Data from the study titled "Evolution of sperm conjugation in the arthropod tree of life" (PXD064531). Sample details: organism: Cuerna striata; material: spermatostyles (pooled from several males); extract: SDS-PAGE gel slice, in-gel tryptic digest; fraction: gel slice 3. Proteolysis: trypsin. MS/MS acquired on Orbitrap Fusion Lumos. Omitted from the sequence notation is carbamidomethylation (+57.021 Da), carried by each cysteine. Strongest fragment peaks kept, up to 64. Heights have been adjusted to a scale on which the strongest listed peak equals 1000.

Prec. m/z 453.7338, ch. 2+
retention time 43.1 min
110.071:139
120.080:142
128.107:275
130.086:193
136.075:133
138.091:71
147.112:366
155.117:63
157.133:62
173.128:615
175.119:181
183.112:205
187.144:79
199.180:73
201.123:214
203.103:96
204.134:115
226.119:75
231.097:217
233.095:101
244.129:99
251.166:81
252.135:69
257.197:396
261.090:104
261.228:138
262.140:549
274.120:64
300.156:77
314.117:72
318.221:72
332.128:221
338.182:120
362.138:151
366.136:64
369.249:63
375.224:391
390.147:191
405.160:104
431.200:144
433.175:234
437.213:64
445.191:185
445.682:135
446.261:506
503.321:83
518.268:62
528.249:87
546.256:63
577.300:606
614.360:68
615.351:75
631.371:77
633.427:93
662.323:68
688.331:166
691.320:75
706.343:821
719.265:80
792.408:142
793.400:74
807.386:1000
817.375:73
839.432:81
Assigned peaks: 130.086: y1-NH3; 147.112: y1; 173.128: a2; 183.112: b2-H2O; 201.123: b2; 203.103: TE-CO internal; 231.097: TE internal; 233.095: EM-CO internal; 244.129: y2-H2O; 261.090: EM internal; 262.140: y2; 300.156: ALD internal; 314.117: EMA-H2O internal; 332.128: EMA internal; 362.138: TEM internal; 375.224: y3; 433.175: TEMA internal; 446.261: y4; 577.300: y5; 688.331: y6-H2O; 706.343: y6; 807.386: y7
Best hit: VTEMALDK (confidence 0.99)
PTMs: none | Molecular formula: C38H67N9O14S | Intensity explained: 61% | Backbone bonds with an ion: 7 of 7 | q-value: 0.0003 | Protein match: Arginase (g.10894, A0A1B6F130) | Residues: 95-102